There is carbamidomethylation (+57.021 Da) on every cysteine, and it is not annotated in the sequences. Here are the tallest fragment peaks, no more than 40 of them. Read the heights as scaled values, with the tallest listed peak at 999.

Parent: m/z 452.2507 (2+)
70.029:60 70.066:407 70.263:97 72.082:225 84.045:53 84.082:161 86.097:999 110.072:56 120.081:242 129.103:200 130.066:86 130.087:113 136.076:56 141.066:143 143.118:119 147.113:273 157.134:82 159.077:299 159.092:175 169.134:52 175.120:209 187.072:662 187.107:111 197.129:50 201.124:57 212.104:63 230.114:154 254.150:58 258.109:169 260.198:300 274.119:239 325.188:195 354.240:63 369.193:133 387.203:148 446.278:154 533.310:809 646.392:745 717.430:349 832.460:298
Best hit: AN(+0.98)AISWLK
Confidence in the match: 0.99
Could also be: -
Chemical formula: C42H66N10O12 | Calculated monoisotopic mass: 902.4862 Da | Mass error: +0.8 ppm | Share of listed intensity explained: 73% | Source protein: Protein RecA (recA, A0ABD0BP87) | Protein positions: 304-311 | Precursor neutral mass: 902.487 Da
Fragment matches: 86.097 immonium L/I | 533.310 y4 | 646.392 y5 | 187.072 b2 | 717.430 y6 | 260.198 y2 | 159.077 a2 | 832.460 y7 | 147.113 y1 | 274.119 int(SW) | 129.103 y1-H2O | 159.092 immonium W | 258.109 b3 | 84.082 immonium K-NH3 | 230.114 a3 | 446.278 y3 | 387.203 int(ISW) | 369.193 int(ISW-H2O) | 130.087 y1-NH3 | 201.124 int(IS)

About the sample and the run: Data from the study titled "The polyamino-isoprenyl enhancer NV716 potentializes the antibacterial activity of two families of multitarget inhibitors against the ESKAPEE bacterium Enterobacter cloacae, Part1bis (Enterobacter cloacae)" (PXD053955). The specimen is from Enterobacter cloacae. Conditions of this sample: strain: ATCC 23355; material: cell lysate; extract: streptavidin enrichment of click-labelled proteins. The digesting enzyme was trypsin. For these measurements the instrument was Q Exactive Plus. Multiply charged fragments may be listed at their singly charged m/z, since the data were charge-deconvoluted.